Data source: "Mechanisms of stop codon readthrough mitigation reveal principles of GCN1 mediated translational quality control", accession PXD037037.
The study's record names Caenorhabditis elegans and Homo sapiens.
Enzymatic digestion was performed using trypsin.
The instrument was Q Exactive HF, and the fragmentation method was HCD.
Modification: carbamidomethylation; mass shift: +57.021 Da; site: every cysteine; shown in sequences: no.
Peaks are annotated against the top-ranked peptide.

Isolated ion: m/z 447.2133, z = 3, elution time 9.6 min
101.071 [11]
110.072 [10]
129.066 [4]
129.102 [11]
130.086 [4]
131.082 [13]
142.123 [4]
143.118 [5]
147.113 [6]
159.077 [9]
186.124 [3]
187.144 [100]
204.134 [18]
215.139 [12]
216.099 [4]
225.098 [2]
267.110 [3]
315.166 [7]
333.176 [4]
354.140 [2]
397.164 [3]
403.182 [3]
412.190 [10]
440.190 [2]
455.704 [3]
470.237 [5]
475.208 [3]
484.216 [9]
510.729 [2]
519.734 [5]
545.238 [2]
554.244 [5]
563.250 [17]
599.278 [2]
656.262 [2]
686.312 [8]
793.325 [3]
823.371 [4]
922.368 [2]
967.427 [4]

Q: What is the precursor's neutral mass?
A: By the relation M = (m/z − 1.00728) × 3, M is 1338.618 Da.

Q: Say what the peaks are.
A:
y1: 147.11
y2: 204.13
y3: 333.18
y4: 470.24
y5: 599.28
y6: 686.31
y7: 823.37
y7++: 412.19
y8++: 455.70
y9: 967.43
y9++: 484.22
y10++: 519.73
y11++: 563.25
b2: 215.14
y1-H2O: 129.10
y1-NH3: 130.09
y2-H2O: 186.12
y3-H2O: 315.17
y7-H2O++: 403.18
y9-H2O++: 475.21
y10-H2O++: 510.73
y11-H2O++: 554.24
a2: 187.14
int. AG-CO: 101.07
int. AG: 129.07
int. SA-CO: 131.08
int. SA: 159.08
int. SAG: 216.10
int. SH: 225.10
int. EH: 267.11
int. HSE: 354.14
imm(H): 110.07

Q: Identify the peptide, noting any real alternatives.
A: TLSAGSHSEHEGK, high

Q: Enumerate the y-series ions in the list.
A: y1, y2, y3, y4, y5, y6, y7, y8, y9, y10 and y11.